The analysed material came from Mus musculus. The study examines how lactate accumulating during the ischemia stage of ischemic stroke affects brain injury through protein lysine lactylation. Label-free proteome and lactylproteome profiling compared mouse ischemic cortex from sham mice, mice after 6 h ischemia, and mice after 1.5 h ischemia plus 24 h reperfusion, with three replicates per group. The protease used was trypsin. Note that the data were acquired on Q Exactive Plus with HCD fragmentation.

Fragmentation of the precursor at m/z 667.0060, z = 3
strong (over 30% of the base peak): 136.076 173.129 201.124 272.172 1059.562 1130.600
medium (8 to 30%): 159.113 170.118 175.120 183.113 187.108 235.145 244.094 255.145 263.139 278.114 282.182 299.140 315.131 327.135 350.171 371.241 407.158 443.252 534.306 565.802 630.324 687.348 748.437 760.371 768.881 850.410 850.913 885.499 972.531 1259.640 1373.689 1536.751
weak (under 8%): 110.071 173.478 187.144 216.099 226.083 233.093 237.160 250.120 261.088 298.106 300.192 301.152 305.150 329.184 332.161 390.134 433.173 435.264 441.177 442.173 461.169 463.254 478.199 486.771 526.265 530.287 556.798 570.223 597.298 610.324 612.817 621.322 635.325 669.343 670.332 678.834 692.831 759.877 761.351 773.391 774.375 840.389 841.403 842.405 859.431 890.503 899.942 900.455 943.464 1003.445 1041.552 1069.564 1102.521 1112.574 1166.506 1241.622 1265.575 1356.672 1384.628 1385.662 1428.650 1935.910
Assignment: ISVYYNEASSHK(hib)YVPR (0.90)
Monoisotopic mass: 1997.9847 Da
Matched intensity: 87%
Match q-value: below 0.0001
Protein: Tubulin beta-3 chain (Tubb3, Q9ERD7)
Species: Mus musculus
Measured neutral mass: 1997.996 Da
Residues whose order the peaks leave open: none
Fragment annotation:
mz,ion
175.120,y1
272.172,y2
371.241,y3
534.306,y4
748.437,y5
885.499,y6
443.252,y6 2+
972.531,y7
486.771,y7 2+
1059.562,y8
530.287,y8 2+
1130.600,y9
565.802,y9 2+
1259.640,y10
630.324,y10 2+
1373.689,y11
687.348,y11 2+
1536.751,y12
768.881,y12 2+
850.410,y13 2+
899.942,y14 2+
943.464,y15 2+
201.124,b2
300.192,b3
463.254,b4
255.145,y2-NH3
1041.552,y8-H2O
556.798,y9-H2O 2+
1241.622,y10-H2O
621.322,y10-H2O 2+
1356.672,y11-NH3
678.834,y11-NH3 2+
759.877,y12-H2O 2+
760.371,y12-NH3 2+
841.403,y13-H2O 2+
183.113,b2-H2O
282.182,b3-H2O
173.129,a2
435.264,a4
159.113,SV-CO internal
187.108,SV internal
216.099,NE-CO internal
226.083,NE-H2O internal
235.145,VY-CO internal
244.094,NE internal
250.120,YN-CO internal
263.139,VY internal
278.114,YN internal
299.140,YY-CO internal
315.131,NEA internal
327.135,YY internal
332.161,SVY-H2O internal
350.171,SVY internal
407.158,YNE internal
441.177,YYN internal
478.199,YNEA internal
526.265,SSHK(hib) internal
570.223,YYNE internal
110.071,imm H
136.076,imm Y
850.913,y13 2+ isotope